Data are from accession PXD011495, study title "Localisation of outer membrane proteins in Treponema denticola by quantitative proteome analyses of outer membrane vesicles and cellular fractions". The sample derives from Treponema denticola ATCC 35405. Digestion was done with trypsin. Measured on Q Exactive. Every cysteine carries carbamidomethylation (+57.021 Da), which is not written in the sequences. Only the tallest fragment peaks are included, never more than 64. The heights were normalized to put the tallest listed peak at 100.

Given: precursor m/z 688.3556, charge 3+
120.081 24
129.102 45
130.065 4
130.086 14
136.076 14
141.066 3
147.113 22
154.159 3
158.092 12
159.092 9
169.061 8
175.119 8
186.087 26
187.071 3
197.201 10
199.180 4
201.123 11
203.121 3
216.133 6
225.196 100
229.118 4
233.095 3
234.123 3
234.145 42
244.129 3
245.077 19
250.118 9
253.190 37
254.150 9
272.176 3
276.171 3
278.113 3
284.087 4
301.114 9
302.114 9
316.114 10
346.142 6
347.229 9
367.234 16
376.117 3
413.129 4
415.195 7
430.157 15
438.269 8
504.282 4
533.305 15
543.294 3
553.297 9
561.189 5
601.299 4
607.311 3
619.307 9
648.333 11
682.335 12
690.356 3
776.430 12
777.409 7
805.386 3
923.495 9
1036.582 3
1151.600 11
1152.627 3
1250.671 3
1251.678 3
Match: [Delta:H(2)C(2)]-ILNADEMVDLFKDWISK
How sure: fairly confident
Modifications: an acetaldehyde adduct on the N-terminus; Calculated mass: 2062.0445 Da; Share of listed intensity explained: 81%; Protein: Enolase (eno, Q73P50); Residues: 266-282; Protein's organism: Treponema denticola; Neutral mass: 2062.045 Da; Residues whose order the peaks leave open: I1-L2
What each peak is: y1 147.11 | y2 234.15 | y3 347.23 | y4 533.31 | y5 648.33 | y6 776.43 | y7 923.50 | y8 1036.58 | y9 1151.60 | y10 1250.67 | b2 253.19 | b3 367.23 | b4 438.27 | b5 553.30 | b6 682.34 | y1-H2O 129.10 | y1-NH3 130.09 | y2-H2O 216.13 | a2 225.20 | NA-CO internal 158.09 | NA internal 186.09 | AD internal 187.07 | IS internal 201.12 | DL internal 229.12 | KD internal 244.13 | DE internal 245.08 | FK internal 276.17 | NAD internal 301.11 | DW internal 302.11 | ADE internal 316.11 | MVD internal 346.14 | DEM internal 376.12 | DWI internal 415.20 | NADE internal 430.16 | DLFK internal 504.28 | KDWI internal 543.29 | imm. F 120.08 | imm. W 159.09 | y10 iso1 1251.68